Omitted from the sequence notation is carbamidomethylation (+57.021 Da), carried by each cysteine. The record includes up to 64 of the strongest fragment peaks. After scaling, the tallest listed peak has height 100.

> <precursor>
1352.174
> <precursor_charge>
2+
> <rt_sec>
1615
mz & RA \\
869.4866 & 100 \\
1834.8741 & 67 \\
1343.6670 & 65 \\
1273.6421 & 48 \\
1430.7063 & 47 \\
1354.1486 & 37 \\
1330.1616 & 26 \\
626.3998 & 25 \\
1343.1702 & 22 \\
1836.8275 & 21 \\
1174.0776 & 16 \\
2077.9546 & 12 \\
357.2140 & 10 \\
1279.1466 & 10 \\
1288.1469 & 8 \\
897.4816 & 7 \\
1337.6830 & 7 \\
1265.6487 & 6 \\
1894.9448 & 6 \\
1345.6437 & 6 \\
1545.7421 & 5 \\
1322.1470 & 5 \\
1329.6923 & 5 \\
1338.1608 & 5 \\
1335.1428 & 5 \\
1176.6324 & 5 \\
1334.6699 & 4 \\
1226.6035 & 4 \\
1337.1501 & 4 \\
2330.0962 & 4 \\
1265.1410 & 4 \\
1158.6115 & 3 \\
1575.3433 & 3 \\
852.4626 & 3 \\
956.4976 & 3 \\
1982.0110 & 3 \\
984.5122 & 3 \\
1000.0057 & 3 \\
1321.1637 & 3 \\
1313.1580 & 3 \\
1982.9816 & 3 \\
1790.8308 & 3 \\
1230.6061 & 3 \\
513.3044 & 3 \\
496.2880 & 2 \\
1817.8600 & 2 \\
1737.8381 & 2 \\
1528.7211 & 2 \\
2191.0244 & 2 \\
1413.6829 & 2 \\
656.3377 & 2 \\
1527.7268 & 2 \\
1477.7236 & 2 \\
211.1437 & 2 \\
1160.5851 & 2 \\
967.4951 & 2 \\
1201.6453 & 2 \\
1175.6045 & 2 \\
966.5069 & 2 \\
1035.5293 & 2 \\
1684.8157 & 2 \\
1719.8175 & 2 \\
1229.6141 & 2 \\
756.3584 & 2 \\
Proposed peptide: ATATSTTASPLRDGFGGQDGGELRPLQ [0.99]
Molecular formula: C113H183N35O42
Calculated monoisotopic mass: 2702.3260 Da
Backbone bonds with an ion: 13 of 26
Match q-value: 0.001
Protein match: Prolyl hydroxylase EGLN2 (EGLN2, Q96KS0)
Location: 66-92
Precursor neutral mass: 2702.333 Da
Specificity: one end was not made by the enzyme
Peak annotations:
ion	m/z
y3	357.2140
y4	513.3044
y5	626.3998
y8	869.4866
y9	984.5122
y12	1226.6035
y14	1430.7063
y15	1545.7421
y18^2+	956.4976
y19^2+	1000.0057
y20^2+	1035.5293
y24^2+	1230.6061
b12	1158.6115
b13	1273.6421
b15	1477.7236
b18	1719.8175
b19	1834.8741
b22	2077.9546
b23	2191.0244
b24^2+	1174.0776
b26^2+	1279.1466
y4-17	496.2880
y8-17	852.4626
y9-18	966.5069
y9-17	967.4951
y14-17	1413.6829
y15-18	1527.7268
y15-17	1528.7211
y16-17	1684.8157
y18-17	1894.9448
y19-17	1982.0110
b19-17	1817.8600
b24-17	2330.0962
p-18^2+	1343.1702
p-17^2+	1343.6670
int(PL)	211.1437

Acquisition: The sample was obtained from Homo sapiens. The enzyme used for digestion was trypsin. Fragmentation was carried out by HCD, with Q Exactive as the instrument.